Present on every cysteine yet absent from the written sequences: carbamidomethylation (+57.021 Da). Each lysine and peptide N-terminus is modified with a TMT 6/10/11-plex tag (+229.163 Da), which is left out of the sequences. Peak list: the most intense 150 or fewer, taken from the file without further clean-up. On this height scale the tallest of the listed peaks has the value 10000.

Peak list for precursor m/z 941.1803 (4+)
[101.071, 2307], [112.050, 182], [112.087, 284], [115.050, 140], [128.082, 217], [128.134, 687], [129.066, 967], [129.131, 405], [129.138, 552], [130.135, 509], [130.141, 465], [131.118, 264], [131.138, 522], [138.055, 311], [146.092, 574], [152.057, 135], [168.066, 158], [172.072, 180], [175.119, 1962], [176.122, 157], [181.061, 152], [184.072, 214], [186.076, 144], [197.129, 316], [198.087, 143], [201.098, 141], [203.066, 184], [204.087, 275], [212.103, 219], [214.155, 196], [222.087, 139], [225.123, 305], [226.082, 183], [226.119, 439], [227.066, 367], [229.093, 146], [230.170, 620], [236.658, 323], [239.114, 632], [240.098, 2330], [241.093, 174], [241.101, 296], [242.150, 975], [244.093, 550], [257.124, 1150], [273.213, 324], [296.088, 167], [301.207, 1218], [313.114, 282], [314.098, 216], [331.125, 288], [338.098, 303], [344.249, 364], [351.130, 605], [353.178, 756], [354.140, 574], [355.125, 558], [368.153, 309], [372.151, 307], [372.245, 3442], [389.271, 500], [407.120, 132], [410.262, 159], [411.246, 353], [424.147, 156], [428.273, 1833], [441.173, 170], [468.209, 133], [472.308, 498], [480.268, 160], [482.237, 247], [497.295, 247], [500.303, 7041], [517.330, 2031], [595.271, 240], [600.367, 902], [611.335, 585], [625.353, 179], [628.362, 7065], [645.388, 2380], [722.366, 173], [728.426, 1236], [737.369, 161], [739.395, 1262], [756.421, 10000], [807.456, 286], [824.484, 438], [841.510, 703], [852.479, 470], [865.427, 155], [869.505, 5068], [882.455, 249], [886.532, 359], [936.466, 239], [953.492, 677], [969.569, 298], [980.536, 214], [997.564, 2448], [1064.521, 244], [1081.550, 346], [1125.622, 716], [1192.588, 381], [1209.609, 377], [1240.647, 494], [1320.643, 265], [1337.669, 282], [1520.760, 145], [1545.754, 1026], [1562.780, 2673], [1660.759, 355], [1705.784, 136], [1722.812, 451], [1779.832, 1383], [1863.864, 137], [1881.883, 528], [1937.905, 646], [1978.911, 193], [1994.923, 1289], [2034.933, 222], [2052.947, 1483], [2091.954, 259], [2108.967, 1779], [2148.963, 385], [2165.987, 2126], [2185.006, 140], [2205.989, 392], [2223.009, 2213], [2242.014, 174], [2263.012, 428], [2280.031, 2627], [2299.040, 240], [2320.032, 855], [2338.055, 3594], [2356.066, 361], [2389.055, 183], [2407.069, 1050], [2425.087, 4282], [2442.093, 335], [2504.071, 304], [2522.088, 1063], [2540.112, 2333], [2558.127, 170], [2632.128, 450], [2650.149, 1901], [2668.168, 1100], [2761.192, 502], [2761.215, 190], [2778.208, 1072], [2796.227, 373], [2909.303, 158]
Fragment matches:
y1: 175.12
y3: 428.27
y4: 595.27
y13: 1660.76
b1: 301.21
b2: 372.25
b3: 500.30
b4: 628.36
b5: 756.42
b6: 869.51
b7: 997.56
b8: 1125.62
b9: 1240.65
y3-H2O: 410.26
y3-NH3: 411.25
y4-H3PO4: 497.30
y5-H3PO4: 625.35
y7-H3PO4: 882.46
y8-H3PO4: 953.49
y9-H3PO4: 1081.55
y10-H3PO4: 1209.61
y11-H3PO4: 1337.67
y13-H3PO4: 1562.78
y14-H3PO4: 1722.81
y15-H3PO4: 1779.83
y17-H3PO4: 1937.91
y18-H3PO4: 1994.92
y20-H3PO4: 2108.97
y21-H3PO4: 2165.99
y22-H3PO4: 2223.01
y23-H3PO4: 2280.03
y25-H2O: 2504.07
b4-NH3: 611.34
b5-NH3: 739.40
b6-NH3: 852.48
b7-NH3: 980.54
a1: 273.21
a2: 344.25
a3: 472.31
a4: 600.37
a5: 728.43
a6: 841.51
a7: 969.57
int. GG: 115.05
int. GGG: 172.07
int. DS: 203.07
int. QL-CO: 214.16
int. PQ: 226.12
int. GGGG: 229.09
int. QL: 242.15
int. QD: 244.09
int. QQ: 257.12
int. QDS-H2O: 313.11
int. QDS: 331.13
int. QQD: 372.15
int. PQQQ: 482.24
imm. Q: 101.07
imm. R-NH3: 112.09
tag ion: 230.17
reporter: 128.13
reporter: 129.13
reporter: 129.14
reporter: 130.14
reporter: 130.14
reporter: 131.14
y1 13C: 176.12
Suggested sequence: AAQQQLQQDSGGGGGGGGTGCPQQQQAQQ(+0.98)QS(+79.97)PRR
Confidence in the match: 30%
Competing matches: AAQQQLQQDSGGGGGGGGTGCPQQQQAQQQ(+0.98)S(+79.97)PRR, 30%; AAQQQLQQDSGGGGGGGGTGCPQQQQAQ(+0.98)QQS(+79.97)PRR, 30%
Precursor neutral mass: 3760.692 Da

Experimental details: The sample originates from Homo sapiens. Sorted SFTPCtdTomato+ iAEC2s on day 113; guanidinium lysis, trypsin digestion, TMT-11plex labelling, high-pH reverse-phase fractionation into 12 fractions, Fe-NTA phosphopeptide enrichment; nanoLC-MS/MS on Q Exactive HF-X with HCD. Proteolysis: trypsin. Note that the instrument was Q Exactive HF-X. Peaks come from MaxQuant's processed lists, in which most multiply charged fragments are given as 1+.